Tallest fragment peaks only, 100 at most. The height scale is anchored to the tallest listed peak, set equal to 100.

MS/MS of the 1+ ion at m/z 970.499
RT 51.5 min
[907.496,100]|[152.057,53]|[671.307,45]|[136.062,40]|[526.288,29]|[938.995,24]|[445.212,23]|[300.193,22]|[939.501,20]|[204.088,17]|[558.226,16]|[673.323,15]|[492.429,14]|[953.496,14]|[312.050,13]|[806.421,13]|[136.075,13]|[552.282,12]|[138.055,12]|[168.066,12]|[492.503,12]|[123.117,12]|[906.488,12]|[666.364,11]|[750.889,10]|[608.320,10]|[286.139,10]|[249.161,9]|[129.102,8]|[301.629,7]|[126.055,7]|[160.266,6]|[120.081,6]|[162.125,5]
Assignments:
300.193 y3
445.212 b4
526.288 y5
558.226 int(PSM(+15.99)PE)
671.307 b6
673.323 y6
906.488 precursor-CH4SO
Best hit: LPSM(+15.99)PEPAL
Assignment confidence: probable
PTMs: oxidation on M4; Formula: C43H71N9O14S; Monoisotopic mass: 969.4841 Da; Share of listed intensity explained: 25%; Bonds covered: 3 of 8; Precursor neutral mass: 969.492 Da; Stretches of unproven order: L1-S3, P5-E6, P7-L9

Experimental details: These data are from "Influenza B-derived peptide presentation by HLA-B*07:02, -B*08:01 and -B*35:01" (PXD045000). This sample is of Homo sapiens origin. Recorded for this sample: strain: C1R.B*35:01; material: B-lymphoblastoid cells; genotype: transfected with HLA-B*35:01; treatment: uninfected; extract: HLA class I peptides immunopurified with W6/32 antibody; fraction: pool 2. Prep note: protease digestion skipped. Spectrometer: Q Exactive.